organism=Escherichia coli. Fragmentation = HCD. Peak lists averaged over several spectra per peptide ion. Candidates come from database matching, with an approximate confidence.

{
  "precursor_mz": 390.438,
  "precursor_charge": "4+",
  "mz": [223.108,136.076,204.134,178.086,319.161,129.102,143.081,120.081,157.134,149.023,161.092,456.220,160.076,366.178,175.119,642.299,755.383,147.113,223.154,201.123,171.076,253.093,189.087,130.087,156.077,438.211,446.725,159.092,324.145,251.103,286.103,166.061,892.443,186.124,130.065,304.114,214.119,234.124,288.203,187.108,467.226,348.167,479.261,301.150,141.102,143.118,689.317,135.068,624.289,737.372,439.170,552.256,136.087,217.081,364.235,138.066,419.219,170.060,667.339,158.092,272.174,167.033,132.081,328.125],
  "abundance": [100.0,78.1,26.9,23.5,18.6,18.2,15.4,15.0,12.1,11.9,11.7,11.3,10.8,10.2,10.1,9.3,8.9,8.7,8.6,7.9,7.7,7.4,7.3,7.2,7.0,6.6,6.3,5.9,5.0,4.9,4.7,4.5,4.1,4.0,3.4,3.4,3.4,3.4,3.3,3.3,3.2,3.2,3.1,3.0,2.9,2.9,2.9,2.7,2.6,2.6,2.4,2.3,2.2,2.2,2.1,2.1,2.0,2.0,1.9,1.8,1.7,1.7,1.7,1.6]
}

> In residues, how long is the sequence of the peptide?
It contains 13 residues.

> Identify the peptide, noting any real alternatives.
SYSTDIHLWHN(+0.98)GK (confidence 99%)

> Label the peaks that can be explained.
129.10  y(1)-H2O
130.09  y(1)-NH3
136.08  imm(Y)
147.11  y(1)
159.09  imm(W)
161.09  internal ST-CO
171.08  internal ST-H2O
186.12  y(2)-H2O
187.11  y(2)-NH3
189.09  internal ST
204.13  y(2)
217.08  internal TD
223.11  a(2)
251.10  b(2)
253.09  internal HN(+0.98)
286.10  internal STD-H2O
301.15  y(3)-H2O
304.11  internal STD
319.16  y(3)
324.15  internal WH
364.24  internal IHL
366.18  internal DIH
438.21  y(7)-NH3^2
439.17  internal WHN(+0.98)
446.73  y(7)^2
456.22  y(4)
467.23  internal TDIH
479.26  internal DIHL
552.26  b(9)^2
642.30  y(5)
755.38  y(6)
892.44  y(7)

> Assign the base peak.
The ion observed at m/z 223.108 is a(2). It represents the first 2 residues (SY), charge 1+, minus CO.

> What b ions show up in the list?
b2 and b9.

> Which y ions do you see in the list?
y1, y2, y3, y4, y5, y6 and y7.